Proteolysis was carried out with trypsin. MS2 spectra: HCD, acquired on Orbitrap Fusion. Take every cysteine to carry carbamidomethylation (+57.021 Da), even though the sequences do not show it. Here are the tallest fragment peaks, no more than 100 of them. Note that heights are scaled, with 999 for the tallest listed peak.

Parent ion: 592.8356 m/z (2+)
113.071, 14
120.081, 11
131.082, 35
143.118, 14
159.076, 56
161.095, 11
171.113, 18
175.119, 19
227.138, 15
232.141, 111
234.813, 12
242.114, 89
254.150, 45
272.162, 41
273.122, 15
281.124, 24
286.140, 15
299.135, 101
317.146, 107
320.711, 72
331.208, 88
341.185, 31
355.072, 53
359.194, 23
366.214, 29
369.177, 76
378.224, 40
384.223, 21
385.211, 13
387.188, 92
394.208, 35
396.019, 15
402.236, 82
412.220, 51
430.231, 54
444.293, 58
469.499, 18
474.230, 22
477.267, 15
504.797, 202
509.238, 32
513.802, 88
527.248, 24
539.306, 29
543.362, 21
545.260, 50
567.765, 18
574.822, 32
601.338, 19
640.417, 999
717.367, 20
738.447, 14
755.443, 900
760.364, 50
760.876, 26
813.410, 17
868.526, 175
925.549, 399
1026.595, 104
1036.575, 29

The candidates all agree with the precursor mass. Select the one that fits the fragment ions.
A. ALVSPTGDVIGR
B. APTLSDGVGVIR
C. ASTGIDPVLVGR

(C)
How many b and y ions match? 4 for A, 3 for B and 17 for C.

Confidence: 0.99
Labelled peaks: 175.119 is y1+; 232.141 is y2+; 331.208 is y3+; 444.293 is y4+; 543.362 is y5+; 640.417 is y6+; 320.711 is y6++; 755.443 is y7+; 378.224 is y7++; 868.526 is y8+; 925.549 is y9+; 1026.595 is y10+; 513.802 is y10++; 159.076 is b2+; 317.146 is b4+; 430.231 is b5+; 545.260 is b6+; 504.797 is y10-H2O++; 242.114 is b3-H2O+; 299.135 is b4-H2O+; 412.220 is b5-H2O+; 527.248 is b6-H2O+; 131.082 is a2+; 402.236 is a5+; 143.118 is internal GI-CO; 171.113 is internal GI; 254.150 is internal TGI-H2O; 272.162 is internal TGI; 286.140 is internal GID; 359.194 is internal STGI; 387.188 is internal TGID